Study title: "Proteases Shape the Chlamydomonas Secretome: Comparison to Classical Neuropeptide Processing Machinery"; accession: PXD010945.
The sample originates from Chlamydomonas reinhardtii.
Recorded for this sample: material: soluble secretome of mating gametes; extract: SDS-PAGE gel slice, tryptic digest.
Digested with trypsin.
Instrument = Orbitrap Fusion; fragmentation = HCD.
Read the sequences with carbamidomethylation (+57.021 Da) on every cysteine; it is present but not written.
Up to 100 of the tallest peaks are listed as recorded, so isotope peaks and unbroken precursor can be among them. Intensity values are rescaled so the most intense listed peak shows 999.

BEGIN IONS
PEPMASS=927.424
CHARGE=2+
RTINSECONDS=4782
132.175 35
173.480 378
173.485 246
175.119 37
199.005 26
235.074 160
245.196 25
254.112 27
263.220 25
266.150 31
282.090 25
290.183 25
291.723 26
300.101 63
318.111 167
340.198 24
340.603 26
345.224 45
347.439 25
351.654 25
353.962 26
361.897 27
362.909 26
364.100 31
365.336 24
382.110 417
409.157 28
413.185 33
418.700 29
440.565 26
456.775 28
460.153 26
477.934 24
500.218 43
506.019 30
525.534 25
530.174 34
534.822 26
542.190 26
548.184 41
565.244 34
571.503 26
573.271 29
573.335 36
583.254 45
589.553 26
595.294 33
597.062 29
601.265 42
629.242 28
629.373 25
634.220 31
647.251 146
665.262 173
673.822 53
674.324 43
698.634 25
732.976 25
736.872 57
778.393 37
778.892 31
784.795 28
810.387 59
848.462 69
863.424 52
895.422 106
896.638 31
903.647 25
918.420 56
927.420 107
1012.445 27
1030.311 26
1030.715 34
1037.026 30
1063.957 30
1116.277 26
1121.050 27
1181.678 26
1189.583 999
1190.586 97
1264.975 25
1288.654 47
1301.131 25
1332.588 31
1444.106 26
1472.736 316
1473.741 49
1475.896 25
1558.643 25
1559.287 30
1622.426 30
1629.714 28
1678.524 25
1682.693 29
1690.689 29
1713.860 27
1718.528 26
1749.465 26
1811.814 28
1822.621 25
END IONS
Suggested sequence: M(+15.99)SM(+15.99)PSVPEDQFVEAVR 0.99
Formula: C78H124N20O28S2
Theoretical neutral mass: 1852.8335 Da
Share of listed intensity explained: 55%
Bonds covered: 8 of 15
Organism: Chlamydomonas reinhardtii
Precursor neutral mass: 1852.833 Da
Identified fragments: y1 = 175.119, b2 = 235.074, b3-64 = 318.111, y3 = 345.224, b3-18 = 364.100, b3 = 382.110, b5-18 = 548.184, y5 = 573.335, y10^2+ = 595.294, b6-64 = 601.265, b6-18 = 647.251, b6 = 665.262, y13^2+ = 736.872, y14-64^2+ = 778.393, y14-64^2+ M+1 = 778.892, y14^2+ = 810.387, y7 = 848.462, precursor-64^2+ = 895.422, precursor-18^2+ = 918.420, precursor^2+ = 927.420, y10 = 1189.583, y10 M+1 = 1190.586, y11 = 1288.654, y13 = 1472.736, y13 M+1 = 1473.741